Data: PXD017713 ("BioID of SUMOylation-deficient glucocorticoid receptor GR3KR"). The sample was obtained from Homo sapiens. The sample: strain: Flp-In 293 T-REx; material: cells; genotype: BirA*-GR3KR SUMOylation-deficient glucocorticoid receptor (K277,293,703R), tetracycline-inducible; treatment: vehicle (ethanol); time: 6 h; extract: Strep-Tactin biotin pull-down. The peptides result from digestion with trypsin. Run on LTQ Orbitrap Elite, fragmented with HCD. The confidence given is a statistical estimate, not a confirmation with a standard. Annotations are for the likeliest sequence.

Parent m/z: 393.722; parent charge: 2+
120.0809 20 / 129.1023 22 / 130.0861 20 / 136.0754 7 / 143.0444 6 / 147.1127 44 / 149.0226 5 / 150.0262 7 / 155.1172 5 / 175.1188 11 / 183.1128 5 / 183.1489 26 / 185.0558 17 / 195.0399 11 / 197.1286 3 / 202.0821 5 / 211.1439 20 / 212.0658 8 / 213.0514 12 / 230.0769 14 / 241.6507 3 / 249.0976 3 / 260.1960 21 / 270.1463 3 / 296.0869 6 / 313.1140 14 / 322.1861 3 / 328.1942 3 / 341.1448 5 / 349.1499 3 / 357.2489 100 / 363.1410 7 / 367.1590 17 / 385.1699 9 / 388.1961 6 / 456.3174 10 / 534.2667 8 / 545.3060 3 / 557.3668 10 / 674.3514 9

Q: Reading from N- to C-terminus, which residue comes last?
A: Residue: lysine (K).

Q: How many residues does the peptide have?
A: The peptide has 7 residues.

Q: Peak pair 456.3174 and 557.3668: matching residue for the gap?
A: The observed gap, 101.0494, agrees with the residue mass of threonine (T), 101.0477.

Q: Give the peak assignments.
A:
| m/z | ion |
|---|---|
| 129.1023 | y1-H2O |
| 130.0861 | y1-NH3 |
| 147.1127 | y1 |
| 183.1489 | int(PL-CO) |
| 197.1286 | int(VP) |
| 202.0821 | a2 |
| 211.1439 | int(PL) |
| 212.0658 | b2-H2O |
| 213.0514 | b2-NH3 |
| 230.0769 | b2 |
| 260.1960 | y2 |
| 313.1140 | b3-H2O |
| 357.2489 | y3 |
| 456.3174 | y4 |
| 557.3668 | y5 |

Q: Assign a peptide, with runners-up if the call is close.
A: DNTVPLK
Posterior probability: 99%